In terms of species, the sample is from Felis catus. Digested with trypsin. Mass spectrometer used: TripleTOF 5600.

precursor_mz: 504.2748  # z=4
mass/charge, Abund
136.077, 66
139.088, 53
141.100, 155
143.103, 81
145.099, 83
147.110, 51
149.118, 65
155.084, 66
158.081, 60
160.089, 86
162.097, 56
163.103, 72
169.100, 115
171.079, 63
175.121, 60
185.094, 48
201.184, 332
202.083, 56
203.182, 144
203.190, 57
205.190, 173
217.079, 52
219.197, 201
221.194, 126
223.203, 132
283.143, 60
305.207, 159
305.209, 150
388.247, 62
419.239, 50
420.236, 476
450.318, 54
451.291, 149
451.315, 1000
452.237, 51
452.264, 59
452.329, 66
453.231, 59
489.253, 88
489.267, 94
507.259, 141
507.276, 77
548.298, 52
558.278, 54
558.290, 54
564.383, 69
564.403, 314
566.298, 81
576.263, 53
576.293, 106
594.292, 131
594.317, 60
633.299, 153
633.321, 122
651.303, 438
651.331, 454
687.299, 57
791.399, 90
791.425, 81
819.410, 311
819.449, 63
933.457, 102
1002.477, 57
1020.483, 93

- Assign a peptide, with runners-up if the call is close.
  [iTRAQ8plex]-DSSGPANSTTDLLK[iTRAQ8plex] (prob. 99%)

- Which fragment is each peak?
  451.315 y1, 420.236 b1, 651.331 b4, 564.403 y2, 819.410 b6, 305.209 cleaved tag, 594.292 b3, 633.321 b4-H2O, 576.293 b3-H2O, 933.457 b7, 489.267 b2-H2O, 1020.483 b8, 566.298 a3, 507.276 b2, 388.247 y4-NH3^2+, 1002.477 b8-H2O, 217.079 int TD

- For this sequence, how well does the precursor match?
  From the calculated m/z, 504.2783, an error of -6.9 ppm follows.

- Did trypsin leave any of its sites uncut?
  The peptide contains none.